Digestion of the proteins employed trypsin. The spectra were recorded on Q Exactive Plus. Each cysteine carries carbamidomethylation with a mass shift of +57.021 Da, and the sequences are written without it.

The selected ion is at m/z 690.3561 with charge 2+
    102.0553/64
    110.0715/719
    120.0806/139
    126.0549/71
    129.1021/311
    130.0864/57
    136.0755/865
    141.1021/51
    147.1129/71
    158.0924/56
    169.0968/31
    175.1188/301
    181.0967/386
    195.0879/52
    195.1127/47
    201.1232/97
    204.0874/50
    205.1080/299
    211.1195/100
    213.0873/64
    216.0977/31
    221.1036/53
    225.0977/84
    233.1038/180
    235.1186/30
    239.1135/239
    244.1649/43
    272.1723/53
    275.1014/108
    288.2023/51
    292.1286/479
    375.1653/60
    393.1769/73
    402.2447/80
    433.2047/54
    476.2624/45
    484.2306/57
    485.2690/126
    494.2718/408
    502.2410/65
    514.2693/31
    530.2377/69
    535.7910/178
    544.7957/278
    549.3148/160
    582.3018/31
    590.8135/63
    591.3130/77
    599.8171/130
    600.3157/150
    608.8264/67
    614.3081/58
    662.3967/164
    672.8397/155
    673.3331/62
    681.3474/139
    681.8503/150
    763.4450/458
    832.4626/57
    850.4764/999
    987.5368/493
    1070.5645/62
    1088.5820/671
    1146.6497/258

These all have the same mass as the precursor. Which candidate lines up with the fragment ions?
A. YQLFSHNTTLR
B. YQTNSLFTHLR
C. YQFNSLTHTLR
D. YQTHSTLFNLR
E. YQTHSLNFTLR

D, peptide YQTHSTLFNLR. Tally of matched b and y ions: 6 for A, 9 for B, 6 for C, 15 for D and 12 for E.

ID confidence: 99%
Peak annotations: Imm-H (110.0715) | Imm-F (120.0806) | Imm-Y (136.0755) | y1-17 (158.0924) | y1 (175.1188) | int. TH-28 (211.1195) | int. TH-18 (221.1036) | int. HS (225.0977) | int. TH (239.1135) | b2-17 (275.1014) | y2 (288.2023) | b2 (292.1286) | b3-18 (375.1653) | b3 (393.1769) | y3 (402.2447) | y8-18^2 (485.2690) | y8^2 (494.2718) | a4 (502.2410) | b4 (530.2377) | y9-18^2 (535.7910) | y9^2 (544.7957) | y4 (549.3148) | y10-18^2 (599.8171) | y10-17^2 (600.3157) | y10^2 (608.8264) | y5 (662.3967) | parent-18^2 (681.3474) | parent-18^2 isotope (681.8503) | y6 (763.4450) | y7-18 (832.4626) | y7 (850.4764) | y8 (987.5368) | y9-18 (1070.5645) | y9 (1088.5820)